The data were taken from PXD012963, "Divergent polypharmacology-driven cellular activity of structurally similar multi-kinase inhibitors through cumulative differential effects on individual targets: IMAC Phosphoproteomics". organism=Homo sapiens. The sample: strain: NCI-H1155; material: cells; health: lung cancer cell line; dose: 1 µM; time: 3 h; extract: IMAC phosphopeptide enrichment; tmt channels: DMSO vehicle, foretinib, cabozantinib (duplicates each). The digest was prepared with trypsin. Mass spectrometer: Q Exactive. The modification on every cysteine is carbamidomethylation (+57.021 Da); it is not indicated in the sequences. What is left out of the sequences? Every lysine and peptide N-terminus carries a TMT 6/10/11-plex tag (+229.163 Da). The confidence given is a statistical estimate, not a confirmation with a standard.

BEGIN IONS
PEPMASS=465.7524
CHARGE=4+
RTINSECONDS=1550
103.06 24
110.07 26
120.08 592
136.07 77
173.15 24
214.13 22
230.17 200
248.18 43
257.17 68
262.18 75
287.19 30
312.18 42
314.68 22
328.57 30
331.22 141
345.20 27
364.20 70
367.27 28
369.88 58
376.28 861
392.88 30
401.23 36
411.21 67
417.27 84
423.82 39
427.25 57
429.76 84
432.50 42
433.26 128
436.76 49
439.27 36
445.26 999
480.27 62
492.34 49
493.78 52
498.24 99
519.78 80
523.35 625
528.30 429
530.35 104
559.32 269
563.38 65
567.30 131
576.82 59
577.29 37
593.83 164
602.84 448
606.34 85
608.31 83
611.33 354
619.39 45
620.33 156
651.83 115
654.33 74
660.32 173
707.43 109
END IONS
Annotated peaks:
ion	m/z
b2+	445.26
y1+	376.28
y2+	523.35
immonium F	120.08
y9-H3PO4++	602.84
b8-H3PO4++	528.30
y8-H3PO4++	559.32
cleaved tag	230.17
b10-H2O++	660.32
b1+	331.22
y9++	651.83
y4+	707.43
a3+	530.35
b6++	429.76
a2+	417.27
y8++	608.31
y2++	262.18
b9-H3PO4++	576.82
b2-H2O+	427.25
b7++	493.78
b8++	577.29
int(GR)	214.13
Hits:
* TNLSGRQS(ph)PSFK (0.99)
Calculated monoisotopic mass: 1858.9708 Da; Bonds covered: 9 of 11; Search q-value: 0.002; Source protein: Serine/threonine-protein phosphatase 4 regulatory subunit 3A (PPP4R3A, Q6IN85); Order not shown by the fragments: G5-R6, P9-S10